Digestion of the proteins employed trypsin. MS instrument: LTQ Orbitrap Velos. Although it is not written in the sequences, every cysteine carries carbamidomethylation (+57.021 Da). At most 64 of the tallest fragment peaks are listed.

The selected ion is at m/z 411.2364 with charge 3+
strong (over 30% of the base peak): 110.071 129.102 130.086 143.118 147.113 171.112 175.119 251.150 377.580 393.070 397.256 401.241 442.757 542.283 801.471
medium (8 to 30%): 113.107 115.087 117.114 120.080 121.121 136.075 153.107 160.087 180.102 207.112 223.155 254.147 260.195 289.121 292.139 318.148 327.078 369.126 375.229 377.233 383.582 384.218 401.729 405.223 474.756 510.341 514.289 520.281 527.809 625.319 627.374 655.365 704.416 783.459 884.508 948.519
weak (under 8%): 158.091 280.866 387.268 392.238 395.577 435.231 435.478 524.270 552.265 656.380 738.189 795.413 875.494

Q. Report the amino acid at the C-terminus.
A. That is lysine (K).

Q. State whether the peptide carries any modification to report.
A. Yes, the following: oxidation on M4.

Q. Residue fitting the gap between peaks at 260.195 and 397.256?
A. With a residue mass of 137.059, histidine (H) matches the gap of 137.061.

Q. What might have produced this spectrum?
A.
1. IGIM[+15.9949]PGHIHLK: confident

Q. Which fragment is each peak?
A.
110.071: immonium H
129.102: y1-H2O
130.086: y1-NH3
143.118: a2
147.113: y1
171.112: b2
223.155: int. HI-CO
251.150: int. HI
260.195: y2
292.139: int. PGH
318.148: int. GIM[+15.9949]
397.256: y3
401.241: y7++
405.223: int. PGHI
442.757: y8-CH4SO++
474.756: y8++
510.341: y4
542.283: int. PGHIH
655.365: int. PGHIHL
704.416: y6
801.471: y7
884.508: y8-CH4SO
948.519: y8

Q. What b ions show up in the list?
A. b2.

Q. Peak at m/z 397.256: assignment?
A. Ion y3 is the peak at m/z 397.256: the last 3 residues (HLK), charge 1+.

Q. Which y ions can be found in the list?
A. y1, y2, y3, y4, y6, y7 and y8.